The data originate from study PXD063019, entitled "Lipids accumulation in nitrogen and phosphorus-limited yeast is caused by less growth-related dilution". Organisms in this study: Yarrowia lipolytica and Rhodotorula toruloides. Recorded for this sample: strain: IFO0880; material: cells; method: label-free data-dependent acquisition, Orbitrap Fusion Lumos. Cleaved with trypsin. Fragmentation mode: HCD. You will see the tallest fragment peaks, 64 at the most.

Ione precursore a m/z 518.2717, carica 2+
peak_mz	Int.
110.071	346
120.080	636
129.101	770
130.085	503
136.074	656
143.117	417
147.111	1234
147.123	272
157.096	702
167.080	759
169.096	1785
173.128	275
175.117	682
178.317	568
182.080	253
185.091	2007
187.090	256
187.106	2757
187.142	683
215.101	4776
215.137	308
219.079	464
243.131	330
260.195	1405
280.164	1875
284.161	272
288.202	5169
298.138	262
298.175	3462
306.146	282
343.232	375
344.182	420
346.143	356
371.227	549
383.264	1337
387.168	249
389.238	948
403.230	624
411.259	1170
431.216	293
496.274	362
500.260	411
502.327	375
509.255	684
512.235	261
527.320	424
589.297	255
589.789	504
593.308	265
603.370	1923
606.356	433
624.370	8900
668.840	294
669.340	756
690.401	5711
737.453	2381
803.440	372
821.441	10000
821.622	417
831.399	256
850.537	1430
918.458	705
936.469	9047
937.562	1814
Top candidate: VDMSTIELK
Estimated probability: 99%
Lower-ranked matches: nothing close
Molecular formula: C44H78N10O16S | Matched intensity: 49% | Bonds covered: 8 of 8 | Precursor neutral mass: 1034.529 Da | Order not shown by the fragments: none
Labelled peaks:
mz,ion
821.441,y7
936.469,y8
690.401,y6
215.101,b2
187.106,a2
603.370,y5
260.195,y2
147.111,y1
389.238,y3
129.101,y1-H2O
918.458,y8-H2O
187.142,TI-CO internal
371.227,y3-H2O
130.085,y1-NH3
219.079,MS internal
344.182,TIE internal
502.327,y4
803.440,y7-H2O
346.143,b3
243.131,IE internal
215.137,TI internal